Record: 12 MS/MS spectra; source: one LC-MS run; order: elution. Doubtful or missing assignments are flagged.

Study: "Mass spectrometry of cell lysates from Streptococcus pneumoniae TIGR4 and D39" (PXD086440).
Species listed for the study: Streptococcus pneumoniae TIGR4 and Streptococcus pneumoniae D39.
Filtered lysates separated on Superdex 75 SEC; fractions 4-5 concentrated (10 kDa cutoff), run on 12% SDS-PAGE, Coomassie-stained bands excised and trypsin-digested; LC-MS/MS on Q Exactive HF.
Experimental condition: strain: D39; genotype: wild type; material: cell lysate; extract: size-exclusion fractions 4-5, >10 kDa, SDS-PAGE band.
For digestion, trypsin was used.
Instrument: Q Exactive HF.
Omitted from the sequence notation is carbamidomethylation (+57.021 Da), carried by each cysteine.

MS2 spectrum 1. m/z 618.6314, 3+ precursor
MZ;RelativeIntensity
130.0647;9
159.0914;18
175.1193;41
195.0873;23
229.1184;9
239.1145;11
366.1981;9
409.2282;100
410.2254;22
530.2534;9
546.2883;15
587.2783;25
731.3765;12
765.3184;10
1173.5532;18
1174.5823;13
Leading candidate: WATHGKPTEDNAHPHR [0.90]
Monoisotopic mass: 1852.8717 Da
Explained intensity: 76%
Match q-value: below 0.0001
Organism: Streptococcus pneumoniae
Interpreted peaks:
159.0914 → imm. W
175.1193 → y1
195.0873 → HG internal
239.1145 → TH internal
409.2282 → y3
546.2883 → y4
587.2783 → y10++
731.3765 → y6
1173.5532 → y10

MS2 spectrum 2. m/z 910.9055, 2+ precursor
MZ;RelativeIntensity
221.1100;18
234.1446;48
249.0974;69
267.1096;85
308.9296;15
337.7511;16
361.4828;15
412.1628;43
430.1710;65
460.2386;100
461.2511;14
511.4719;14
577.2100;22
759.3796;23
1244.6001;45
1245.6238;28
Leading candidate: EHYM[Oxidation]PTSAEGELPESK [0.90]
Monoisotopic mass: 1819.7934 Da
Explained intensity: 81%
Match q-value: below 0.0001
Organism: Streptococcus pneumoniae
Interpreted peaks:
234.1446 → y2
249.0974 → b2-H2O
267.1096 → b2
412.1628 → b3-H2O
430.1710 → b3
460.2386 → y4
577.2100 → b4
759.3796 → y7
1244.6001 → y12

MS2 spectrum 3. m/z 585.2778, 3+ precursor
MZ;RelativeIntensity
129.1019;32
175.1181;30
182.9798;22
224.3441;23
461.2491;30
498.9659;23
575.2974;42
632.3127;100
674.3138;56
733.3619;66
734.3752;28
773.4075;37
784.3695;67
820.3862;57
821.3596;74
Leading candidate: KGEMLDM[Oxidation]ISTGNGQTR [0.90] or KGEM[Oxidation]LDMISTGNGQTR [0.10]
The site of the modification is ambiguous.
Monoisotopic mass: 1752.8135 Da
Explained intensity: 66%
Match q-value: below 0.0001
Organism: Streptococcus pneumoniae
Interpreted peaks, taking the likeliest candidate:
175.1181 → y1
461.2491 → y4
575.2974 → y5
632.3127 → y6
674.3138 → b6
733.3619 → y7
820.3862 → y8
821.3596 → b7

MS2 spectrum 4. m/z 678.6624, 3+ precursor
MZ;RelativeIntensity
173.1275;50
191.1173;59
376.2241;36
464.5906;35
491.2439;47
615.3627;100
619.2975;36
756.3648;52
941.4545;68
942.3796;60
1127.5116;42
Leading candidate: GTM[Oxidation]LSIAFANAGQHQDTGAK [0.90]
Monoisotopic mass: 2032.9636 Da
Explained intensity: 41%
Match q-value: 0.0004
Organism: Streptococcus pneumoniae
Interpreted peaks:
376.2241 → y4
491.2439 → y5
619.2975 → y6
756.3648 → y7
941.4545 → y9

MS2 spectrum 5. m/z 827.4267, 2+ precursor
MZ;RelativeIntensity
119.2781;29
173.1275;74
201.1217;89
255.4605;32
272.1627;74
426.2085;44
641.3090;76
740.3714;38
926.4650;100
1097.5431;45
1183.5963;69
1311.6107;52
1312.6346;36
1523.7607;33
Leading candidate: SLAAGASGIWVTNHGGR [0.90]
Monoisotopic mass: 1652.8383 Da
Explained intensity: 66%
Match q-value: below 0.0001
Organism: Streptococcus pneumoniae
Interpreted peaks:
173.1275 → a2
201.1217 → b2
272.1627 → b3
641.3090 → y6
740.3714 → y7
926.4650 → y8
1183.5963 → y11

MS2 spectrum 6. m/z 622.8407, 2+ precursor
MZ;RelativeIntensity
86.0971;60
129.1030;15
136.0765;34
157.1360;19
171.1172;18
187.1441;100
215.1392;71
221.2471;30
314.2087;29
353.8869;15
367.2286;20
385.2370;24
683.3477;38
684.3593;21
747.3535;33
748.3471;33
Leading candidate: TIVALPGAMM[Oxidation]PK [0.45] or TIVALPGAM[Oxidation]MPK [0.45]
The site of the modification is ambiguous.
Organism: Streptococcus pneumoniae
Interpreted peaks, taking the likeliest candidate:
86.0971 → imm. L/I
129.1030 → y1-H2O
187.1441 → a2
215.1392 → b2
314.2087 → b3
367.2286 → b4-H2O
385.2370 → b4
747.3535 → y7

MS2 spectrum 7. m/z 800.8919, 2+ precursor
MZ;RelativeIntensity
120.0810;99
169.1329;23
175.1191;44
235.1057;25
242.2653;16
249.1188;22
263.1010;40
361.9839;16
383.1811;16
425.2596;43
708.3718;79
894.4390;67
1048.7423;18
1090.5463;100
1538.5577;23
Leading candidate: FDFTPVGEPADLHR [0.90]
Monoisotopic mass: 1599.7682 Da
Explained intensity: 79%
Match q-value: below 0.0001
Organism: Streptococcus pneumoniae
Interpreted peaks:
120.0810 → imm. F
175.1191 → y1
235.1057 → a2
263.1010 → b2
425.2596 → y3
708.3718 → y6
894.4390 → y8
1090.5463 → y10

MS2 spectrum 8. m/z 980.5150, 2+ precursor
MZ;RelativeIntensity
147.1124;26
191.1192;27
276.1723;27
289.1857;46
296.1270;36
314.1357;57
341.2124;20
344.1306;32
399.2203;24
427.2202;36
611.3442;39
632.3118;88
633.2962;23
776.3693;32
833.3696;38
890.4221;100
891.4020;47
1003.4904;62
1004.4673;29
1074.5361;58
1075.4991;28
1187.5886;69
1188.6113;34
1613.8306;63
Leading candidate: AFKPDTIIALGGGSPMDAAK [0.90]
Monoisotopic mass: 1959.0135 Da
Explained intensity: 71%
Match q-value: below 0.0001
Organism: Streptococcus pneumoniae
Interpreted peaks:
147.1124 → y1
191.1192 → a2
276.1723 → FK internal
289.1857 → y3
296.1270 → PDT-H2O internal
314.1357 → PDT internal
344.1306 → PMD internal
427.2202 → PDTI internal
611.3442 → PDTIIA internal
632.3118 → y6
776.3693 → y8
833.3696 → y9
1003.4904 → y11
1074.5361 → y12
1187.5886 → y13
1613.8306 → y17

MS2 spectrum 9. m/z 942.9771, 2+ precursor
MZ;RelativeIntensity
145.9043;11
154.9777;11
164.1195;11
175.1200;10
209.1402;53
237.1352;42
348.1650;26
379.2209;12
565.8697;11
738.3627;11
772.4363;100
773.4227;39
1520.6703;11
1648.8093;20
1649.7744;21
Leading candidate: HVESDGLIFDPAQITSR [0.60]
Interpreted peaks:
175.1200 → y1
209.1402 → a2
237.1352 → b2
348.1650 → b3-H2O
772.4363 → y7
1648.8093 → y15

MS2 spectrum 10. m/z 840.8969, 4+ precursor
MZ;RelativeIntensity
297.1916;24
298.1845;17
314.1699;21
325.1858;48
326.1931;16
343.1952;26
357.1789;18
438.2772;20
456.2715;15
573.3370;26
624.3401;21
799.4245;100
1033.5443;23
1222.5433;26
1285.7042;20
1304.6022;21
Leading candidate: GATILAEVVGYGNTCDAYHM[Oxidation]TSPHPEGQGAIK [0.60]
Interpreted peaks:
314.1699 → LAE internal
325.1858 → b4-H2O
343.1952 → b4
438.2772 → b5-H2O
573.3370 → y6
799.4245 → y8
1033.5443 → y10

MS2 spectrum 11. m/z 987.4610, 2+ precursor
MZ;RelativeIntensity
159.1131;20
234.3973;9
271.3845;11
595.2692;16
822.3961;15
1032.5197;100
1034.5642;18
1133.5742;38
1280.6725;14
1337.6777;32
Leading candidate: SVDTSM[Oxidation]GFTPLGGIMMGTR [0.90]
Monoisotopic mass: 1972.9057 Da
Explained intensity: 86%
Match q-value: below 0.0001
Organism: Streptococcus pneumoniae
Interpreted peaks:
159.1131 → a2
595.2692 → y5
822.3961 → y8
1032.5197 → y10
1133.5742 → y11
1280.6725 → y12
1337.6777 → y13

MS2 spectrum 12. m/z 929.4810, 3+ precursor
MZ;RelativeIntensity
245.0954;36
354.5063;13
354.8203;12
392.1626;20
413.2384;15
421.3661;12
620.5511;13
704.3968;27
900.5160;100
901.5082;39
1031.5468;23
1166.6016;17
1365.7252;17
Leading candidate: LGEIITPHGTFPTPM[Oxidation]FMPVGTQATVK [0.55]
Interpreted peaks:
245.0954 → PM[Oxidation] internal
392.1626 → PM[Oxidation]F internal
413.2384 → b4
704.3968 → y7
900.5160 → y9
1031.5468 → y10
1166.6016 → b11